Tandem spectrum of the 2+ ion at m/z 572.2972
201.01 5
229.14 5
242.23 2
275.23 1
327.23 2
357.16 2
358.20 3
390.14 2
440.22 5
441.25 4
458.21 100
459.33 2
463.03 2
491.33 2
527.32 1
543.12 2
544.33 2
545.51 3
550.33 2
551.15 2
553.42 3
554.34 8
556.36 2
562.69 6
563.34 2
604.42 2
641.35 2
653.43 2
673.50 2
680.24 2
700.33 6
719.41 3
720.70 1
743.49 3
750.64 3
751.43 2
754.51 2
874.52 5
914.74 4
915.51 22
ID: DIPVDITDQK 0.99
Chemical formula: C49H82N12O19; Matched intensity: 60%; Organism: Bacillus subtilis; Neutral mass: 1142.580 Da; Residues the ladder does not order: D1-I2, P3-V4, D5-K10
Interpreted peaks: 719.41 y_6; 915.51 y_8; 458.21 y_8 2+; 229.14 b_2; 201.01 a_2

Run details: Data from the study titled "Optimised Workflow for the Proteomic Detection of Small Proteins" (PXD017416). The sample material stems from Bacillus subtilis subsp. subtilis str. 168. Proteins were proteolysed with trypsin. The experiment used CID for fragmentation. Low-resolution MS/MS; allow 0.5 m/z on fragment masses.